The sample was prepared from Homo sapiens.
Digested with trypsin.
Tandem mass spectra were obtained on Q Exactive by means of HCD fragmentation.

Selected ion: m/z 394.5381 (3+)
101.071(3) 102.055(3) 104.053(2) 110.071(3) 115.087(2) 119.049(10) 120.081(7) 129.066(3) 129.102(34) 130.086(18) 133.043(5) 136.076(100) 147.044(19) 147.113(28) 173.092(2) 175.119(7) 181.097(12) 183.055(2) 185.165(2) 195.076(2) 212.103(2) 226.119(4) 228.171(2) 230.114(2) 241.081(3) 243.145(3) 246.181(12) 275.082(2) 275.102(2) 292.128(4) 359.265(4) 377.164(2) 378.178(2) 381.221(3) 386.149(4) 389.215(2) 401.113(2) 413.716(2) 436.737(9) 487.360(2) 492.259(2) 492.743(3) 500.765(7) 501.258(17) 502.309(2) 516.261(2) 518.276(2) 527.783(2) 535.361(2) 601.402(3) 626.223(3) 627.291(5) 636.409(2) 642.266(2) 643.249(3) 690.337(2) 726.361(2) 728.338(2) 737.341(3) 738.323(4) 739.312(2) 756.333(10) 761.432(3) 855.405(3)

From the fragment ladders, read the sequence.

Neutral mass 1180.592 Da (precursor m/z 394.5381, 3+).

Reading from the C-terminal end, the y series starts at water plus a proton (19.018):
y1 147.113: +128.095 = K
y2 246.181: +99.068 = V
y3 359.265: +113.084 = L/I
y4 487.360: +128.095 = K
y5 601.402: +114.042 = N
y6 761.432: +160.030 = C(+57.02)
Between the last y ion and the whole peptide (MH+): 420.17 = residues not identified by this step

Reading, N- to C-terminus: (420.17 Da)C(cam)NKLVK (unresolved stretches are given as masses). L is written for L/I.

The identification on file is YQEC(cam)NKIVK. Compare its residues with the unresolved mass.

The gap of 420.17 is YQE, calculated 420.164.
Its calculated mass is 1180.591 Da, and the precursor gives 1180.592.

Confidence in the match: firm, 99%
Peaks accounted for: 101.071: Imm-Q, 102.055: Imm-E, 129.102: y1-H2O+, 130.086: y1-NH3+, 133.043: Imm-C(cam), 136.076: Imm-Y, 147.113: y1+, 228.171: y2-H2O+, 243.145: int NK, 246.181: y2+, 275.082: int C(cam)N, 275.102: b2-NH3+, 292.128: b2+, 359.265: y3+, 381.221: y6++, 436.737: y7-H2O++, 487.360: y4+, 500.765: y8-H2O++, 501.258: y8-NH3++, 516.261: int C(cam)NKI, 601.402: y5+, 761.432: y6+